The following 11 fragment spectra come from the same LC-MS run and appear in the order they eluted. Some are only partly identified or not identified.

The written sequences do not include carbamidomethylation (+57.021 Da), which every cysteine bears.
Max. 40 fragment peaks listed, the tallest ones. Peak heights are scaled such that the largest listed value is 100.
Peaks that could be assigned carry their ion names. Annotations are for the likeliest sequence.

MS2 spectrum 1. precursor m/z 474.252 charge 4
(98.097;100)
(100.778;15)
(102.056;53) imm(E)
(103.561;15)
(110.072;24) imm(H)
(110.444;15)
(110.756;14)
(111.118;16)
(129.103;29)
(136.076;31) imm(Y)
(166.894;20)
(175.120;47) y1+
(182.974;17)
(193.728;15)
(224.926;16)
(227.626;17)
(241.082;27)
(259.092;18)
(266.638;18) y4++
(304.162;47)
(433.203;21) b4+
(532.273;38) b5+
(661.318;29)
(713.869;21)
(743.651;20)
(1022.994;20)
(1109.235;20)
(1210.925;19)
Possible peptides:
- FVEGVHFYKVVGDELR - 0.90
Chemical formula: C89H132N22O24; Share of listed intensity explained: 31%; Neutral mass: 1892.979 Da; Order not shown by the fragments: F1-G4, H6-G12, D13-L15

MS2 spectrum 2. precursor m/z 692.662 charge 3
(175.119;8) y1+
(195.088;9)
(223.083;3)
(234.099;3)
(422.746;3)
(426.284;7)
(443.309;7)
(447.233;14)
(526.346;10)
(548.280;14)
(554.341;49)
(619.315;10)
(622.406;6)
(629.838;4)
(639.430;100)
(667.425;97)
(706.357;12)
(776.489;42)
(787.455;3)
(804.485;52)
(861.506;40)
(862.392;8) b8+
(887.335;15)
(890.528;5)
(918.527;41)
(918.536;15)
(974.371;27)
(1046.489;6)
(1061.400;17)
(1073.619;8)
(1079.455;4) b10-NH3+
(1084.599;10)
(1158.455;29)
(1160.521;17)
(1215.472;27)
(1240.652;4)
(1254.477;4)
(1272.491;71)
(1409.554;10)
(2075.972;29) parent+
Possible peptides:
- LSSTDNMISFLGFENSSAR - 0.60
Neutral mass: 2074.964 Da

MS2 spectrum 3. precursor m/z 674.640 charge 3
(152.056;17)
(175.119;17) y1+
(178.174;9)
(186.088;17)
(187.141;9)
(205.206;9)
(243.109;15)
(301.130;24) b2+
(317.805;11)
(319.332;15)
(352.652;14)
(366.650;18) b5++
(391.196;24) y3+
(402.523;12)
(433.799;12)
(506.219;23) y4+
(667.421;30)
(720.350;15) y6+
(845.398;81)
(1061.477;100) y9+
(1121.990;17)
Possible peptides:
- HYM[Oxidation]FHTKPEDLTDSER - 0.90
Chemical formula: C87H128N24O30S; Share of listed intensity explained: 45%; Neutral mass: 2020.898 Da; Order not shown by the fragments: H1-Y2, M3-H5, T6-K7, P8-D10, L11-T12, S14-E15

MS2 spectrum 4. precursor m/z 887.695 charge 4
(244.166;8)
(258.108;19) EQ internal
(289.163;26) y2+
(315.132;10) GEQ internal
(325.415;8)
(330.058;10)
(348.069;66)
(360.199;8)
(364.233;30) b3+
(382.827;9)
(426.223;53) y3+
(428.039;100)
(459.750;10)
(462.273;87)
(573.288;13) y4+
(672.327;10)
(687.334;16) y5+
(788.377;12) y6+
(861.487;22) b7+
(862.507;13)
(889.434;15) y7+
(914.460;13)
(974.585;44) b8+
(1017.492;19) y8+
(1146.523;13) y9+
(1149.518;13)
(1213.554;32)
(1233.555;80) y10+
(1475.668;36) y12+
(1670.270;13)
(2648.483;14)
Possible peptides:
- ILHIQQQLAGEQVALSDEVNQSEQTTNFHNR - 0.90
Chemical formula: C150H239N47O53; Share of listed intensity explained: 49%; Neutral mass: 3546.751 Da; Order not shown by the fragments: I1-H3, I4-Q7, A9-V19, N20-Q21, N30-R31

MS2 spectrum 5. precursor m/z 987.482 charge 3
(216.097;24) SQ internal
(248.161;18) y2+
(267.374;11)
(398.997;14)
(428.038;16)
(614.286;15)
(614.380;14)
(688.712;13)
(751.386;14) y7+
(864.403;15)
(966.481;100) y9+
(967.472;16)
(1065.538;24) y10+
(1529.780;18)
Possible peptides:
- VESSSHQLNLMNEGLQQVSQTSSDITK - 0.60
Neutral mass: 2959.424 Da

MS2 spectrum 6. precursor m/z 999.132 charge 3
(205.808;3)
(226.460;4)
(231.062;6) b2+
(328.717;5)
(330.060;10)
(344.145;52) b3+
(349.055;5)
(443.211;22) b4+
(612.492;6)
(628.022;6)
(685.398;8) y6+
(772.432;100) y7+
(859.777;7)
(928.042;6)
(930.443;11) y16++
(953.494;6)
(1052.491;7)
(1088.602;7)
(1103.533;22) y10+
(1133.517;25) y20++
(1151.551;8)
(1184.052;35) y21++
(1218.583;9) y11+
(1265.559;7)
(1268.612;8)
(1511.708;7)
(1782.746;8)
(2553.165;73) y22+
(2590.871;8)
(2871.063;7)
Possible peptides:
- DDIVWTYSGVRPLCDDESDSPQAITR - 0.90
Chemical formula: C127H195N35O47S; Share of listed intensity explained: 74%; Neutral mass: 2994.374 Da; Order not shown by the fragments: Y7-V10, R11-D15, E17-D19, P21-R26

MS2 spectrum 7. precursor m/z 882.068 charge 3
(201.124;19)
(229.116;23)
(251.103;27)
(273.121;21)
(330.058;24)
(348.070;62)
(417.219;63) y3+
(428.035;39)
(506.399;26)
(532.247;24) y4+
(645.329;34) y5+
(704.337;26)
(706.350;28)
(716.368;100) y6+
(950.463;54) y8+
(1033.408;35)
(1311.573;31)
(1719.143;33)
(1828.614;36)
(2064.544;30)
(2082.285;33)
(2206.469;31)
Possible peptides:
- VAESVVSVDSDVECSMSFAIDNQR - 0.60
Neutral mass: 2643.182 Da

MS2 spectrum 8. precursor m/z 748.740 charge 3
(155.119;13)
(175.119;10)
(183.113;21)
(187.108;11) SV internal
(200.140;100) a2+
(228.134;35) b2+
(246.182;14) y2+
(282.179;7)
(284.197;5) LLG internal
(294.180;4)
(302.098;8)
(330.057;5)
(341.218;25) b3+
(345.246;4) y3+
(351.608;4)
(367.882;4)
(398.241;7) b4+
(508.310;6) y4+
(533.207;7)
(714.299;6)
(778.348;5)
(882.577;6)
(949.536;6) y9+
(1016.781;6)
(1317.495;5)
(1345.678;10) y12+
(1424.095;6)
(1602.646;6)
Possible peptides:
- NLLGITTSVHCVAGVVDYVVK - 0.90
Chemical formula: C100H166N26O30S; Share of listed intensity explained: 65%; Neutral mass: 2243.198 Da; Order not shown by the fragments: N1-L2, I5-V9, H10-V12, A13-D17, V20-K21

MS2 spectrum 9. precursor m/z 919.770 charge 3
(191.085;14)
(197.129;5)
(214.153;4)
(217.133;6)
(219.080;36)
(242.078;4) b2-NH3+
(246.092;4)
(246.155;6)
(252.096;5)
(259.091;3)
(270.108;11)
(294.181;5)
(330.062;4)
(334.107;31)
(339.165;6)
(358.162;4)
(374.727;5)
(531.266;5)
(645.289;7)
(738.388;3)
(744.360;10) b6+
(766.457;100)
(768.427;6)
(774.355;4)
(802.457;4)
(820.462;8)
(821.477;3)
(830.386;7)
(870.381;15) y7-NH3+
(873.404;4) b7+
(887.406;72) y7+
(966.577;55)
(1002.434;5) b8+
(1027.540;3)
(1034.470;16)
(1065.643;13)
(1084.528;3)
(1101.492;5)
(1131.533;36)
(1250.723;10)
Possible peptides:
- [Gln->pyro-Glu]-QFDEKLEELTHFVRDDFPDTHR - 0.60
Neutral mass: 2756.288 Da

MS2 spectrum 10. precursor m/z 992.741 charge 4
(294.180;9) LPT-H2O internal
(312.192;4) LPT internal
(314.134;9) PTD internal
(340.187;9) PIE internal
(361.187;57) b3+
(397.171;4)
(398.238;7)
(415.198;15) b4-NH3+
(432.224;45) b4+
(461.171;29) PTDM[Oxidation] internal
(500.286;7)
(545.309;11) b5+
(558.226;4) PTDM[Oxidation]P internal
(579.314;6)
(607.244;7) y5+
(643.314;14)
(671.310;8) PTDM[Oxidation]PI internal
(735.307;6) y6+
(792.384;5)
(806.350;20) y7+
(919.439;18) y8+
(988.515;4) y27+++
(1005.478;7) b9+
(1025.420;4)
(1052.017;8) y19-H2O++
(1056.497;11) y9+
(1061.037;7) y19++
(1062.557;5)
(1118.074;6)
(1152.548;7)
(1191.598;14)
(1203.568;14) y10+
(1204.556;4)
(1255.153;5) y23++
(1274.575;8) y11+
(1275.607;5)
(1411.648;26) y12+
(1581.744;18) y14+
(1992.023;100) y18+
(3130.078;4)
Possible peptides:
- NVFALPTDM[Oxidation]PIEDGAFIEPITVGLHAFHLAQGCENK - 0.90
Chemical formula: C178H271N45O54S2; Share of listed intensity explained: 83%; Neutral mass: 3966.935 Da; Order not shown by the fragments: N1-F3, P6-M9, P10-D13, G14-I17, P19-V22, G23-L24, G32-K36

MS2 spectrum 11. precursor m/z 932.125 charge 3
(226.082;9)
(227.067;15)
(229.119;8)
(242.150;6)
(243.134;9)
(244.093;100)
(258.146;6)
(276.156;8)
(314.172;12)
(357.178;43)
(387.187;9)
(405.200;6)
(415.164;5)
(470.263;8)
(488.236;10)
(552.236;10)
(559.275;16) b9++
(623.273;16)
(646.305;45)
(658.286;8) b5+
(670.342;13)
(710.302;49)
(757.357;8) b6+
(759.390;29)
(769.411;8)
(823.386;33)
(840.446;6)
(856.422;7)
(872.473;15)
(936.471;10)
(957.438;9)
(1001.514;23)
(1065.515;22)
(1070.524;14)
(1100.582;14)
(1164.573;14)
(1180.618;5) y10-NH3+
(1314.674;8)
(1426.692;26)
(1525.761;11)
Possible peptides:
- IWGWDVMTKYTTDLFSLDVAYNR - 0.50
- LADSADHLYEALTYQDKVMERLGR - 0.20
The evidence is split between these peptides.
Neutral mass: 2793.353 Da

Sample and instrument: Conditions of this sample: organism: Bacillus sp. The peptides come from proteins digested with trypsin.